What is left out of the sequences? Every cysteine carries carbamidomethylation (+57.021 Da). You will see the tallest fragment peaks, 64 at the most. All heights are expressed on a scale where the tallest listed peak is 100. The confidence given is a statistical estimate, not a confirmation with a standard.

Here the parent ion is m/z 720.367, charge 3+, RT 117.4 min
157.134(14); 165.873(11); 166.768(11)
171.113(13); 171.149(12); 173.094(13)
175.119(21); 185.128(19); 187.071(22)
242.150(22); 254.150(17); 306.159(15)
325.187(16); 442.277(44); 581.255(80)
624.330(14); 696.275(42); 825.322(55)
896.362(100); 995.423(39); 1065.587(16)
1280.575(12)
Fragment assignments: {"a2": 157.134, "int. GL": 171.113, "y1": 175.119, "b2": 185.128, "int. GE": 187.071, "b3": 242.150, "int. PVG": 254.150, "y2": 306.159, "int. PVGA": 325.187, "y5": 581.255, "y6": 696.275, "y7": 825.322, "y8": 896.362, "y9": 995.423, "b12": 1065.587, "y12": 1280.575}
Best hit: LAGLSPVGAIGEVVAEDGSMMR [99%]
Modified residues: none
Elemental formula: C91H155N25O31S2

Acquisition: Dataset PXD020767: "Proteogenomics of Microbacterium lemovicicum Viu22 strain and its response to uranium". Taxonomy: Microbacterium sp. LEw-1055. Sample conditions: strain: Viu22. Digestion: trypsin. Spectra from Q Exactive HF.